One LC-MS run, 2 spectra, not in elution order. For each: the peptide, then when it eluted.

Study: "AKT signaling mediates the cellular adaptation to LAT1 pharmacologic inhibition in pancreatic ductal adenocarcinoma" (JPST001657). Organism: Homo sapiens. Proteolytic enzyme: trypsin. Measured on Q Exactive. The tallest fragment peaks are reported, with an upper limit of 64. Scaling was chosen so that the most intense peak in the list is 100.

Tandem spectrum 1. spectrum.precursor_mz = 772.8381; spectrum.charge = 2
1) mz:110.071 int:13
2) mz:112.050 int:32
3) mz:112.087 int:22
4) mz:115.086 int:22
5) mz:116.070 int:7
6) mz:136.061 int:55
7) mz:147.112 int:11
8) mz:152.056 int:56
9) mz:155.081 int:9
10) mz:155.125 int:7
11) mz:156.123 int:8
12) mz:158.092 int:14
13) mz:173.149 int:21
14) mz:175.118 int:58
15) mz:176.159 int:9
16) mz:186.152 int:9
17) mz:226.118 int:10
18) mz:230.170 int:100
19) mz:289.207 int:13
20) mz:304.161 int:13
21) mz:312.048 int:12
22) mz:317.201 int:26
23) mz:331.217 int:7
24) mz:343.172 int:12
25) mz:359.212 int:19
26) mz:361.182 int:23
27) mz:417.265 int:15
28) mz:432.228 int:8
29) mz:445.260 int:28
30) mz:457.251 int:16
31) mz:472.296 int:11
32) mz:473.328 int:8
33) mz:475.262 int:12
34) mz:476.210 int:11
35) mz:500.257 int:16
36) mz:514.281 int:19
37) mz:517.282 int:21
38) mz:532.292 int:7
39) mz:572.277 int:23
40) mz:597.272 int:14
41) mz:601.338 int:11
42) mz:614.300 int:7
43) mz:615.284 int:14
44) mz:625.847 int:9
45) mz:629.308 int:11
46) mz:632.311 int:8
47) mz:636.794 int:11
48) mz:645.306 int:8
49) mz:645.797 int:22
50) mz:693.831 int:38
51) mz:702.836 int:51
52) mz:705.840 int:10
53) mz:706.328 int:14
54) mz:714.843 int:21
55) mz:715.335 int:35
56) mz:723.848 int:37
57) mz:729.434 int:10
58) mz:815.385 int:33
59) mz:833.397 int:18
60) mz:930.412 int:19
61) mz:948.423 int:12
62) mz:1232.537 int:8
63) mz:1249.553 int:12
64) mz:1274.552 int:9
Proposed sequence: [TMT6plex]-SQS[Phospho]WDDRGER - 99%
Peak annotations:
| m/z | ion |
|---|---|
| 230.170 | cleaved tag |
| 175.118 | y1 |
| 723.848 | prec-H3PO4^2 |
| 815.385 | b5-H3PO4 |
| 445.260 | b2 |
| 317.201 | b1 |
| 361.182 | y3 |
| 572.277 | b8-H3PO4^2 |
| 112.087 | Imm-R-NH3 |
| 517.282 | y4 |
| 514.281 | b3-H3PO4 |
| 930.412 | b6-H3PO4 |
| 500.257 | y4-NH3 |
| 417.265 | a2 |
| 615.284 | y5-NH3 |
| 158.092 | y1-NH3 |
| 304.161 | y2 |
| 289.207 | a1 |
| 343.172 | y3-H2O |
| 636.794 | b9-H3PO4^2 |
| 632.311 | y5 |
| 614.300 | y5-H2O |
Recorded at 40.3 min

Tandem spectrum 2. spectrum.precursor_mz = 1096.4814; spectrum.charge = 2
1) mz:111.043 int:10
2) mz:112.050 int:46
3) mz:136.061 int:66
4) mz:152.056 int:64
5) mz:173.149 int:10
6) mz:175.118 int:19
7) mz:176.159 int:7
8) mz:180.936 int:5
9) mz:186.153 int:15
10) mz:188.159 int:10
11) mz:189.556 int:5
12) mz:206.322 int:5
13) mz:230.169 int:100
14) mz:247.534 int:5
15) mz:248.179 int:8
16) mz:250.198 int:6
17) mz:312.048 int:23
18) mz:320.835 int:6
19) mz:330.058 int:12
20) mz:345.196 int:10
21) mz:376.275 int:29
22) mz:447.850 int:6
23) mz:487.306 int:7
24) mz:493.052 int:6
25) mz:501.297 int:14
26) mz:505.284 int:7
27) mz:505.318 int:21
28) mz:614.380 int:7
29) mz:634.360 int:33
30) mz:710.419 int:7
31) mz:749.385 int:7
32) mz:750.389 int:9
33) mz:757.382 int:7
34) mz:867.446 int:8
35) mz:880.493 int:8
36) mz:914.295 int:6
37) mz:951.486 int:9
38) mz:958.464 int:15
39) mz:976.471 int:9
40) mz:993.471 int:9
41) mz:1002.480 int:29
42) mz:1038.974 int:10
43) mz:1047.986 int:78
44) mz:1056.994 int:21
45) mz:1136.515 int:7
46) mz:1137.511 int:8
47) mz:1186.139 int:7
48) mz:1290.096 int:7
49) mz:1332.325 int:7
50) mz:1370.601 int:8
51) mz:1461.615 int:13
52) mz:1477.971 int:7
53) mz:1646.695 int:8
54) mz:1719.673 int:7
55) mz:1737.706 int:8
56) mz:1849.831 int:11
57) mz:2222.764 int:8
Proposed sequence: [TMT6plex]-DRIC[Carbamidomethyl]S[Phospho]DEEEDEEK[TMT6plex] - 99%
Peak annotations:
| m/z | ion |
|---|---|
| 230.169 | cleaved tag |
| 634.360 | y3 |
| 376.275 | y1 |
| 505.318 | y2 |
| 958.464 | b6-H3PO4 |
| 501.297 | b2 |
| 345.196 | b1 |
| 1137.511 | y7 isotope |
| 487.306 | y2-H2O |
| 614.380 | b3 |
| 1136.515 | y7 |
| 749.385 | y4 |
| 757.382 | b4-NH3 |
Recorded at 48.0 min